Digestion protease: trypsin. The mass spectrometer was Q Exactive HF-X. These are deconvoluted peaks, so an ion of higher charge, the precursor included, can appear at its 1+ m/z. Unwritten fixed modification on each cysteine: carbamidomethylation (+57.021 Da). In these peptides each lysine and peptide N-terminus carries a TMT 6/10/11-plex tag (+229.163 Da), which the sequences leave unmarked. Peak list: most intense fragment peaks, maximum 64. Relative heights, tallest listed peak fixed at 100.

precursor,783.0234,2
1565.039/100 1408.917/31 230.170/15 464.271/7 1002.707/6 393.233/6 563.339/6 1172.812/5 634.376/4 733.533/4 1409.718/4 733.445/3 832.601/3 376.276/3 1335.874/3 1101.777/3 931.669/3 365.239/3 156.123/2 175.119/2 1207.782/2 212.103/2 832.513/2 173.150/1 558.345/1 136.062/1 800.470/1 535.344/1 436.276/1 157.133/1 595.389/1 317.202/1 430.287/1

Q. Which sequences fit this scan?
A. YAVAVVKK
Reliability: 0.99

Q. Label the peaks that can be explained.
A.
p 1565.04
cleaved tag 230.17
b2 464.27
y5 1002.71
b1 393.23
b3 563.34
y7 1172.81
b4 634.38
y2 733.53
b5 733.45
y3 832.60
y1 376.28
y6 1101.78
y4 931.67
a1 365.24
b6 832.51
a3 535.34
a2 436.28
b7^2 595.39

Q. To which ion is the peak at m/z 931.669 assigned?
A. At m/z 931.669: y4, corresponding to the last 4 residues (VVKK), charge 1+.